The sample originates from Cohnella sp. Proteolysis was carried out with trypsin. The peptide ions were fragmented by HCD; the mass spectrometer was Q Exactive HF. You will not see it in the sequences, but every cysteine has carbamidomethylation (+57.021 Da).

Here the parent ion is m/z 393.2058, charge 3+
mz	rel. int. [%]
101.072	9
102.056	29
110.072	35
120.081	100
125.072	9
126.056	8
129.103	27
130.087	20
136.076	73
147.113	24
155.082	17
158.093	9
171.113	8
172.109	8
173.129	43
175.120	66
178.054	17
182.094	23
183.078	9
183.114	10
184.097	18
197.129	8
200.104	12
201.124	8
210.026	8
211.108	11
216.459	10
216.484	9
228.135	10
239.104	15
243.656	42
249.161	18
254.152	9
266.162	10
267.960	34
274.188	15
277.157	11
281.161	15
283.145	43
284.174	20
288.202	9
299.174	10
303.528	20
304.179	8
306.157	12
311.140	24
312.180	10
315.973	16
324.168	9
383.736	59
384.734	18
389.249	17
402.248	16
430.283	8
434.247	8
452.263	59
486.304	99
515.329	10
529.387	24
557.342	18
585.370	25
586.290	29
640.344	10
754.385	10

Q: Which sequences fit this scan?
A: {"FYLNSTPAHK": "secure"}

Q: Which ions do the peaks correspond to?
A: 120.081 -> immonium F, 136.076 -> immonium Y, 452.263 -> y4, 283.145 -> a2, 110.072 -> immonium H, 129.103 -> y1-H2O, 147.113 -> y1, 311.140 -> b2, 284.174 -> y2, 130.087 -> y1-NH3, 306.157 -> int(PAH), 277.157 -> y5²⁺, 754.385 -> y7, 266.162 -> y2-H2O, 640.344 -> y6

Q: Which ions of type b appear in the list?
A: b2.

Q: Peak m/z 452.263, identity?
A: That peak, m/z 452.263, is y4: the last 4 residues (PAHK), charge 1+.

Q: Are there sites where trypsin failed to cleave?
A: Zero.

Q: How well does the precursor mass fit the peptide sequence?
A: Taking 393.2049 as the calculated m/z, the error equals +2.4 ppm.